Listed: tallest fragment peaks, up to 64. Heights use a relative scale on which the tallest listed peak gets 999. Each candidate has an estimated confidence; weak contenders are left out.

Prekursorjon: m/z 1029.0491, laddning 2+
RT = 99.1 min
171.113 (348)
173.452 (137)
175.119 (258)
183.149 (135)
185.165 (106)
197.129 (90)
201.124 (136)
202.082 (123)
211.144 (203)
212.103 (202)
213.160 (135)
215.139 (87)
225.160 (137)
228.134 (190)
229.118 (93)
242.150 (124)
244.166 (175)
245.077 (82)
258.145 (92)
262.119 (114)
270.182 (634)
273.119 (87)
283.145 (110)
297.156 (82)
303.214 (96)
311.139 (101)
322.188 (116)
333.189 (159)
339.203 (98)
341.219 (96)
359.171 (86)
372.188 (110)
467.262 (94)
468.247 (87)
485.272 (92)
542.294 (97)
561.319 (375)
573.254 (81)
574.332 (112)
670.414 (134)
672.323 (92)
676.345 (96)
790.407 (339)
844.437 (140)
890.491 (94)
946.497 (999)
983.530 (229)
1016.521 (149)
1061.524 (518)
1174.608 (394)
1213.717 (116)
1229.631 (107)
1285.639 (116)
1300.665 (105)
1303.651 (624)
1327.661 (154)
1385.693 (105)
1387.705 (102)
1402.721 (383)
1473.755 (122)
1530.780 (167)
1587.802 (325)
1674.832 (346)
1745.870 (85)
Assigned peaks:
171.11 → b2
175.12 → y1
185.17 → internal IV-CO
201.12 → internal LS
202.08 → internal SGG
213.16 → internal IV
228.13 → internal GAV
229.12 → internal VE
242.15 → internal QI
258.15 → internal LSG
270.18 → b3
273.12 → internal SGGA
333.19 → y3
574.33 → y5
790.41 → y7
946.50 → y9
1061.52 → y10
1174.61 → y11
1285.64 → y12-H2O
1303.65 → y12
1385.69 → y13-NH3
1402.72 → y13
1473.76 → y14
1530.78 → y15
1587.80 → y16
1674.83 → y17
Shortlist:
#1 GIVLSGGAVEIDGVSEQIASR, probability 0.99
PTMs: none
Error: +1.7 ppm
Protein: Cell division protein FtsA (ftsA, D5RBA7)
Position in protein: 317-337
Observed mass: 2056.084 Da
Order not fixed by the main ion series: G1-I2, G13-V14, S15-E16, Q17-I18, A19-S20

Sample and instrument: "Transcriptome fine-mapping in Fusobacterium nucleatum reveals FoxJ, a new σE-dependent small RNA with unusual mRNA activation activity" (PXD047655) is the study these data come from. The biological source of the sample is Fusobacterium nucleatum subsp. nucleatum ATCC 23726. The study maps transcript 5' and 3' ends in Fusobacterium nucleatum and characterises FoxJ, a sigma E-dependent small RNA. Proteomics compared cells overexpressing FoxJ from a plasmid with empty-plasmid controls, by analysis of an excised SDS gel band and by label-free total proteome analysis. The sample: strain: ATCC 23726; material: cells; genome: NZ_CP028109.1. Protease for the digest: trypsin. The instrument was Orbitrap Fusion, and the fragmentation method was HCD.